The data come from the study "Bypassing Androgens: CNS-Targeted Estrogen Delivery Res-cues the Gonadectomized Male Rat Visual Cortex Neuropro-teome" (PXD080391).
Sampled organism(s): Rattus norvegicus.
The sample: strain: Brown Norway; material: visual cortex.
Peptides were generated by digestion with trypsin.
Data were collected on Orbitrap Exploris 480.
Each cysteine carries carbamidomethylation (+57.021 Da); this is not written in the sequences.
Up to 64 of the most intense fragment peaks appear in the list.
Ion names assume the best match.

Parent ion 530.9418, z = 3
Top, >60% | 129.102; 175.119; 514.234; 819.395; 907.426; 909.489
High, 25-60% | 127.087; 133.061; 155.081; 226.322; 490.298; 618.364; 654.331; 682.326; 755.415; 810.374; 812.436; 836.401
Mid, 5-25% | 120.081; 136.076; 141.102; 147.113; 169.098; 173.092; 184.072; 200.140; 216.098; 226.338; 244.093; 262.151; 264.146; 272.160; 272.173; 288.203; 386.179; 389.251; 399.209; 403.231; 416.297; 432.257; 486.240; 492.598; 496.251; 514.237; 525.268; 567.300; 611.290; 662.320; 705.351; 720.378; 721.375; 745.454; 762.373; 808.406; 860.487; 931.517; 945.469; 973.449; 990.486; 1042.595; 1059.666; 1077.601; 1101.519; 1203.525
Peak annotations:
909.489  y(8)
175.119  y(1)
682.326  b(6)
755.415  y(6)
490.298  y(4)
836.401  b(8)
812.436  y(7)
654.331  a(6)
288.203  y(2)
492.598  y(13) 3+
514.237  b(4)
611.290  b(5)
525.268  parent-NH3 3+
399.209  internal NRQ
386.179  b(3)
808.406  a(8)
486.240  a(4)
389.251  y(3)
1101.519  b(10)
Peptide call: DNRQPAPGHQTTLR - 0.99
Modified residues: none | Monoisotopic mass: 1589.8023 Da | Precursor mass error: +0.8 ppm | Share of listed intensity explained: 38% | Bonds covered: 11 of 13 | Protein match: Complement C3 (C3, P01026) | Protein's organism: Rattus norvegicus | Precursor neutral mass: 1589.804 Da | Residues the ladder does not order: N2-R3, H9-Q10
Apparently also in the isolation window: DQGGSGEGLSR (2+, m/z 531.74): b(2) 244.093, y(2) 262.151, y(4) 432.257, y(7) 705.351, y(8) 762.373, y(9) 819.395